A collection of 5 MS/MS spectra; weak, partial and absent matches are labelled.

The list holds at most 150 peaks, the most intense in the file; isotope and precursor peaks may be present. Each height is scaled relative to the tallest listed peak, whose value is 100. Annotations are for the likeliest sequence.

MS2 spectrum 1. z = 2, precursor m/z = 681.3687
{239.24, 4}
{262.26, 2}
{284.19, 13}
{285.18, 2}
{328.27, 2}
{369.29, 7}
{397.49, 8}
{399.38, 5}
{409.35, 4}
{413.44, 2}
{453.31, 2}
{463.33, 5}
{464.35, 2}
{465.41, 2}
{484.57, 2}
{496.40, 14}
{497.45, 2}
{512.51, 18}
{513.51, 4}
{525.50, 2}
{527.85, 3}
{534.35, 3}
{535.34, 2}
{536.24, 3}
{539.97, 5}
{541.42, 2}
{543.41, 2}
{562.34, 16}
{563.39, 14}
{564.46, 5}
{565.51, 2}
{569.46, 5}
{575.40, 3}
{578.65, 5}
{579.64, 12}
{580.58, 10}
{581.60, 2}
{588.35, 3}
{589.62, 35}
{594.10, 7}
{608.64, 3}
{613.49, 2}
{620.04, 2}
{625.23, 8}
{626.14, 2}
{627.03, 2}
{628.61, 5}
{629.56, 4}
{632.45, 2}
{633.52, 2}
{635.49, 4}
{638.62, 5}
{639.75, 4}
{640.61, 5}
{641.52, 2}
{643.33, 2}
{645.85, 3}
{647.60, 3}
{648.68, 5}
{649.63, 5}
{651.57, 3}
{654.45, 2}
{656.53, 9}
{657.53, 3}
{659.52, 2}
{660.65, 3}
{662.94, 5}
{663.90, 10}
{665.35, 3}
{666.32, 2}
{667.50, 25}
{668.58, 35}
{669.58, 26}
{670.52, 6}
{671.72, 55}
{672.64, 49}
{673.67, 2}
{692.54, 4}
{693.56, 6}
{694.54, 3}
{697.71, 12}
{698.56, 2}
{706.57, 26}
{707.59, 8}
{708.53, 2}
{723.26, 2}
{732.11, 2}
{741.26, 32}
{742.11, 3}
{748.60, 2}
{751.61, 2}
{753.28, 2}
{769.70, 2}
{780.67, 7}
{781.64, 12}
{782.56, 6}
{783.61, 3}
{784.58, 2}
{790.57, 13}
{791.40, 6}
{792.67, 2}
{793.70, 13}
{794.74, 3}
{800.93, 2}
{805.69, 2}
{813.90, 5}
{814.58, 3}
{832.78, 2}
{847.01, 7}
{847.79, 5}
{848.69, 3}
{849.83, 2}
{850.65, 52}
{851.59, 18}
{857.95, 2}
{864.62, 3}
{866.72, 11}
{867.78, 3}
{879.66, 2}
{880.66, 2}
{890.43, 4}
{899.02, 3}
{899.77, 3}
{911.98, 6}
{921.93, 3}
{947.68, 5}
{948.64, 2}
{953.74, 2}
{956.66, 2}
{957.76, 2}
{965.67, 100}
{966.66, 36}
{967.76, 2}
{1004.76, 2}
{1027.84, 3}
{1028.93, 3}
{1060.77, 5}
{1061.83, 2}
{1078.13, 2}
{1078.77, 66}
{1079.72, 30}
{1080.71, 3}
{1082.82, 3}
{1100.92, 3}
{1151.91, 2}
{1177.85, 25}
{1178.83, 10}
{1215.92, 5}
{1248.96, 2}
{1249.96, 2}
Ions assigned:
409.35: y3
496.40: y4
706.57: y6
793.70: y7
850.65: y8
965.67: y9
1078.77: y10
1177.85: y11
589.62: y11^2
625.23: y12^2
397.49: b4
512.51: b5
569.46: b6
656.53: b7
866.72: b9
953.74: b10
1215.92: b12
947.68: y9-18
1060.77: y10-18
638.62: b7-18
1082.82: b11-18
497.45: y4 isotope
513.51: b5 isotope
657.53: b7 isotope
707.59: y6 isotope
794.74: y7 isotope
851.59: y8 isotope
867.78: b9 isotope
966.66: y9 isotope
1061.83: y10-18 isotope
1079.72: y10 isotope
1178.83: y11 isotope
Potential peptides:
1) IAVIDGSPISFDK, high
Elemental formula: C62H100N14O20; Bond coverage: 10 of 12; Neutral mass: 1360.723 Da

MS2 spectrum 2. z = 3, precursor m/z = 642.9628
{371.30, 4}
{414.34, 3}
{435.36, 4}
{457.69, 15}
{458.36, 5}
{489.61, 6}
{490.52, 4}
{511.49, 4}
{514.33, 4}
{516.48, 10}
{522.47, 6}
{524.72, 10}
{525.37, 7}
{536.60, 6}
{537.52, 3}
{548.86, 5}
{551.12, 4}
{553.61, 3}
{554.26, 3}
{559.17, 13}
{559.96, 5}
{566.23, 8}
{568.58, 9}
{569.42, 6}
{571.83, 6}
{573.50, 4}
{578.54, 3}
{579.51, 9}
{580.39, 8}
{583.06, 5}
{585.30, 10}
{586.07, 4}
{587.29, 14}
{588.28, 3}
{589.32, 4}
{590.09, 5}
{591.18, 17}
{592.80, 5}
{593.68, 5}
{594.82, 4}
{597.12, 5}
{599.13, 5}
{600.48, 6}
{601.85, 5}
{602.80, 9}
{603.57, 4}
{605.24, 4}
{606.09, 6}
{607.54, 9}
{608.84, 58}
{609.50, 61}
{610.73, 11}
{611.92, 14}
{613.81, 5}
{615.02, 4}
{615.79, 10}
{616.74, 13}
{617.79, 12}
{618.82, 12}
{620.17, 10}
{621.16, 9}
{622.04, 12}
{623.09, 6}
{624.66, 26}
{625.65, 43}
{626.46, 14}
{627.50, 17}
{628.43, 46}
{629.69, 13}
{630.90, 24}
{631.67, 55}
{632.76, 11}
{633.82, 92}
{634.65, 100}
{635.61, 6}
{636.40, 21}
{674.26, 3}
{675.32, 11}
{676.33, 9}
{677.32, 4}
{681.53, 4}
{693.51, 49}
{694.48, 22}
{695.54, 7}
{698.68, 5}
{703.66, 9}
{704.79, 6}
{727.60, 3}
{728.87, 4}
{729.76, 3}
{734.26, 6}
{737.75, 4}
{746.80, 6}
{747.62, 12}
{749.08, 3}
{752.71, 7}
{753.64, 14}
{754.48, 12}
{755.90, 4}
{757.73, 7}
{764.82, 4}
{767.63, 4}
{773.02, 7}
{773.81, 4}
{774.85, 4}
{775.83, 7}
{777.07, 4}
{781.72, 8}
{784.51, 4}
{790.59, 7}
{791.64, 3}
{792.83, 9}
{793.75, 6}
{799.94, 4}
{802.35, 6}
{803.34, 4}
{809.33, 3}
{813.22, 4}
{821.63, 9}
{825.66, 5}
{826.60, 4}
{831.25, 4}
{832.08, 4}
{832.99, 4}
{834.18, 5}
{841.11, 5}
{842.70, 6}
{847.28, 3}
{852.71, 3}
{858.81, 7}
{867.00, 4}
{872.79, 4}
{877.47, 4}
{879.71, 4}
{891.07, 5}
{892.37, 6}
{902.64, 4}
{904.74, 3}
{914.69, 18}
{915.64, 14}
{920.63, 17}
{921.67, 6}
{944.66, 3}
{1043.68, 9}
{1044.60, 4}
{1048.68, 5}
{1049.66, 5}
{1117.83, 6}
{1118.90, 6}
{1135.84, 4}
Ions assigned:
435.36: y4
522.47: y5
579.51: y6
636.40: y7
693.51: y8
821.63: b8
920.63: b9
1048.68: b11
568.58: b12^2
703.66: b16^2
608.84: b13-18^2
781.72: b18-18^2
694.48: y8 isotope
921.67: b9 isotope
Potential peptides:
1) M(ox)VGESTEAVGASVGGGSSSNK, fairly high
Elemental formula: C75H127N23O34S; Bond coverage: 9 of 20; Neutral mass: 1925.867 Da

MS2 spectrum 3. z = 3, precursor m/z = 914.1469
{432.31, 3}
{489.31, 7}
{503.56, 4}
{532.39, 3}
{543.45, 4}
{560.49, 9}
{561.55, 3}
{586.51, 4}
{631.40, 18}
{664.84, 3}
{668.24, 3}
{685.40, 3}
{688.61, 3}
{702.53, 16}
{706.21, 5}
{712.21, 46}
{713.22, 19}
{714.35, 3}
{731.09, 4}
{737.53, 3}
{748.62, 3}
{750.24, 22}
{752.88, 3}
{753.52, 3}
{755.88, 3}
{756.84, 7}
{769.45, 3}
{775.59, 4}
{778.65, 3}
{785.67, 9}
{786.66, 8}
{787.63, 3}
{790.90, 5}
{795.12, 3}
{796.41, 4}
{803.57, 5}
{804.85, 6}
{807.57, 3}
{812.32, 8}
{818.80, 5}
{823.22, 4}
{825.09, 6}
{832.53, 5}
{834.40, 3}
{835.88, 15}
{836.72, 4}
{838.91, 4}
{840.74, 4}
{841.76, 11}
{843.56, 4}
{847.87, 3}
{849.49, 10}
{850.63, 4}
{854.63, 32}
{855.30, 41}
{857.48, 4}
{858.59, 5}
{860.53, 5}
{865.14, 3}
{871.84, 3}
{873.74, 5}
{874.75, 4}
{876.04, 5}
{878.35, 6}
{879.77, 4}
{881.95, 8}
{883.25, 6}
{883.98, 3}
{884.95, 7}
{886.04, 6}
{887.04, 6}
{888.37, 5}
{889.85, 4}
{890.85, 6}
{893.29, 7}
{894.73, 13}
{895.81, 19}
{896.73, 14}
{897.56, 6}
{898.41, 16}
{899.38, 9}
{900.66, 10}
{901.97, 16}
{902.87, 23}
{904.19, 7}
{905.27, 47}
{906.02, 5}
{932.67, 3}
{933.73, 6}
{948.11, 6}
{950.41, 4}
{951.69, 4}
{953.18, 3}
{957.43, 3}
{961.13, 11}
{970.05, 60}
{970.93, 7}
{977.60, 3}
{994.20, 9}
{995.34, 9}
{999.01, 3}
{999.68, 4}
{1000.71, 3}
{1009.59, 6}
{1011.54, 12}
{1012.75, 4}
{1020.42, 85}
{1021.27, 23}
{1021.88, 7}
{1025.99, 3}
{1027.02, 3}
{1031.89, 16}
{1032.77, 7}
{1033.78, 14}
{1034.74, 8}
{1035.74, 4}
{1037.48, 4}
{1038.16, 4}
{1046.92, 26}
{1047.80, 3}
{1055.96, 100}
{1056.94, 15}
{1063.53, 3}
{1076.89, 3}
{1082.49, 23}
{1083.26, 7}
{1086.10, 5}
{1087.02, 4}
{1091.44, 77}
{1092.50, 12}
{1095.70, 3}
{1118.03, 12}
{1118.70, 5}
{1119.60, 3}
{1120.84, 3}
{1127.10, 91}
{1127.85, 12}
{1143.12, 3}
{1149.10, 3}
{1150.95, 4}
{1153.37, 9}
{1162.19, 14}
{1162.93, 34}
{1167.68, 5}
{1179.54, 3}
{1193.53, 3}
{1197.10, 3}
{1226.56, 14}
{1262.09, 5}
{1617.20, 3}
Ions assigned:
854.63: y18^2
905.27: y19^2
1020.42: y21^2
1055.96: y22^2
1091.44: y23^2
1162.19: y25^2
1226.56: y26^2
489.31: b5
560.49: b6
631.40: b7
702.53: b8
803.57: b9
932.67: b10
1033.78: b11
1046.92: y22-18^2
1153.37: y25-18^2
561.55: b6 isotope
Potential peptides:
1) AFAQAAAATETPSLGSAGPSLPAKPTATR, fairly high
Elemental formula: C119H194N34O40; Bond coverage: 9 of 28; Neutral mass: 2739.419 Da

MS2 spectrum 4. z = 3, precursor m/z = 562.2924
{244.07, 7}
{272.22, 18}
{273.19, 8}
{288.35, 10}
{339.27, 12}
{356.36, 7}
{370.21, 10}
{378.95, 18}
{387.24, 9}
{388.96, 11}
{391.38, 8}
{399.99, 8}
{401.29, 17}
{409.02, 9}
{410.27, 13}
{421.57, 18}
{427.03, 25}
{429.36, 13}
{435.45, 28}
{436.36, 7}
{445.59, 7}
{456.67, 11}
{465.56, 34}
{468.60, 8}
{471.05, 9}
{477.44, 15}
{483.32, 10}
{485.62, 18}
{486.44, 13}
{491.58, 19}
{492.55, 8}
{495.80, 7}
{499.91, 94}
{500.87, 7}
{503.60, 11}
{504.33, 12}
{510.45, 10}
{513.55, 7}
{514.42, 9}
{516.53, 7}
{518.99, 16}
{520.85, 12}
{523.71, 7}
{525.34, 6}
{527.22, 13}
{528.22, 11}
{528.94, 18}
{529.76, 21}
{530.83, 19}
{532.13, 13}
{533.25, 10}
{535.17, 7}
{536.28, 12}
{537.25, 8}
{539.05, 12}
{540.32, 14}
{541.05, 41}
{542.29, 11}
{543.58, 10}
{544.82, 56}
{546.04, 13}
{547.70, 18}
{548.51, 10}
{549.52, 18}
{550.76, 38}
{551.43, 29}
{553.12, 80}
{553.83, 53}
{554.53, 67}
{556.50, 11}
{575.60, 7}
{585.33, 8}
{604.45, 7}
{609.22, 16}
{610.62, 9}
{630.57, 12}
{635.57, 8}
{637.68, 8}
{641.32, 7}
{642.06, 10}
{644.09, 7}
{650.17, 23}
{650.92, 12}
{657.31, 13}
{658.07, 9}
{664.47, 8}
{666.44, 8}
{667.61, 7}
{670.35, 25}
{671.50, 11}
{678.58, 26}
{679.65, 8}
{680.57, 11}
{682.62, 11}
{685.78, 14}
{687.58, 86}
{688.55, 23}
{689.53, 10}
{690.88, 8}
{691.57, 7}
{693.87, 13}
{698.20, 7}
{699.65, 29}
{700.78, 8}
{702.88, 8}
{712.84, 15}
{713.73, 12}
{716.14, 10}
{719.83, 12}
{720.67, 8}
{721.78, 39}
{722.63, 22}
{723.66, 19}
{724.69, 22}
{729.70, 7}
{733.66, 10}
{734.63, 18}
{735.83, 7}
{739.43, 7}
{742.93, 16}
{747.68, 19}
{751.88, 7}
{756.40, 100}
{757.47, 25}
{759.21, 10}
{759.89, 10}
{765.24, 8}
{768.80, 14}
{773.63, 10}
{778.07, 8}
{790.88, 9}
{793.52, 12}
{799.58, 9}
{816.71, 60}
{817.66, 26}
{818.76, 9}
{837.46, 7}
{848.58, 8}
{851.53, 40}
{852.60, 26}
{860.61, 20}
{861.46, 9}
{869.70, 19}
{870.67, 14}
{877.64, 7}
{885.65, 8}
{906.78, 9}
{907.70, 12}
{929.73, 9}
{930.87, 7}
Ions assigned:
288.35: y2
516.53: y4
630.57: y5
687.58: y6
816.71: y7
409.02: y7^2
929.73: y8
465.56: y8^2
721.78: y13^2
378.95: b7^2
869.70: b8
435.45: b8^2
499.91: b9^2
650.17: b12^2
699.65: b13^2
688.55: y6 isotope
817.66: y7 isotope
930.87: y8 isotope
Potential peptides:
1) NEGRDLAIEGNEVIR, low
2) NEGRDLALEGNEVIR, low
Leucine and isoleucine cannot be told apart here.
Neutral mass: 1683.855 Da

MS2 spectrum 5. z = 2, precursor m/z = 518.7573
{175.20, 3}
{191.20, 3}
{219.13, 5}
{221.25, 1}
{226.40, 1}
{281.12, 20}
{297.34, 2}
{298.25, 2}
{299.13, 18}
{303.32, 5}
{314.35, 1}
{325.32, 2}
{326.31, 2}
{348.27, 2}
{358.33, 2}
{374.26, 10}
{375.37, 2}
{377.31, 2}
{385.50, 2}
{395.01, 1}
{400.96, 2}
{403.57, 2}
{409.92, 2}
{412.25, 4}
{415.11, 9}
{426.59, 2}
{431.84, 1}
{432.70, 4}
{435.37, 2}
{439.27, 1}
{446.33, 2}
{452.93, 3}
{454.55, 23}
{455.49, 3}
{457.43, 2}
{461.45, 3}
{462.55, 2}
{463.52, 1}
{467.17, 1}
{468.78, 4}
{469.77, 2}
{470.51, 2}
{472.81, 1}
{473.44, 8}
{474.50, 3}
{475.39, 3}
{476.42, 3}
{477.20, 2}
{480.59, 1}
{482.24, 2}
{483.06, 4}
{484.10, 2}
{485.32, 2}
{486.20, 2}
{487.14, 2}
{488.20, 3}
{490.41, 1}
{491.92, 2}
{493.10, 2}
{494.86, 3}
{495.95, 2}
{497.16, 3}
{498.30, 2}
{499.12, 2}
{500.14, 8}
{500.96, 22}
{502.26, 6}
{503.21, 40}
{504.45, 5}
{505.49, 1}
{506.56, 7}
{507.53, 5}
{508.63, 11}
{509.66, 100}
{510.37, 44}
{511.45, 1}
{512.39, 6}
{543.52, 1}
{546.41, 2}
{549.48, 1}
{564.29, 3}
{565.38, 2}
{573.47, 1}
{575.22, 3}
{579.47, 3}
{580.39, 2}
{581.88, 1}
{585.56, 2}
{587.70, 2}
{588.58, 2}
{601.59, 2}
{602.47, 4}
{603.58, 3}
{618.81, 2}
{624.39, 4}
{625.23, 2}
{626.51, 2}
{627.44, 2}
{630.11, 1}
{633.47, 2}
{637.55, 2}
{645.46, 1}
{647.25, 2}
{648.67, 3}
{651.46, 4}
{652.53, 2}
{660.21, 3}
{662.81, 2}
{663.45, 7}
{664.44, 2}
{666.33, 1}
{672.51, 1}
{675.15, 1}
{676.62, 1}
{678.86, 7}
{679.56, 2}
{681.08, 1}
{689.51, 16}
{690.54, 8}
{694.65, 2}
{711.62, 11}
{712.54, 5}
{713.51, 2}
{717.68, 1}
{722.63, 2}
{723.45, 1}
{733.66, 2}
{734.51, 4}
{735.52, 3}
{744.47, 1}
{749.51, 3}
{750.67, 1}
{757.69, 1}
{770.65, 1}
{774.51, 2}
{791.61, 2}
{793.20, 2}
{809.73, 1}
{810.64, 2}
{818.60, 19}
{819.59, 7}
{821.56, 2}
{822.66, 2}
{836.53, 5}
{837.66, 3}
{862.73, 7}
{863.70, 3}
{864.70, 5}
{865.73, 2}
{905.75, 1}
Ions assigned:
175.20: y1
303.32: y2
374.26: y3
473.44: y4
602.47: y5
689.51: y6
818.60: y7
348.27: b3
564.29: b5
663.45: b6
734.51: b7
546.41: b5-18
191.20: a2
509.66: prec-18^2
375.37: y3 isotope
474.50: y4 isotope
664.44: b6 isotope
690.54: y6 isotope
819.59: y7 isotope
Potential peptides:
1) AFESEVAQR, high
Elemental formula: C44H69N13O16; Bond coverage: 7 of 8; Neutral mass: 1035.500 Da

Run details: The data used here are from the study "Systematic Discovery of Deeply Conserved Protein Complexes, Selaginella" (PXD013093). Sample species: Selaginella moellendorffii. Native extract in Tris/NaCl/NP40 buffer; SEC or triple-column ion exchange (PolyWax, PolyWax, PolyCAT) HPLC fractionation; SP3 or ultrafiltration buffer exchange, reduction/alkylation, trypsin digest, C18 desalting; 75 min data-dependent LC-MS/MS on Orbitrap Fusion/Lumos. Digested with trypsin. The instrument used was Orbitrap Fusion Lumos. Fragment m/z values are accurate only to about 0.5.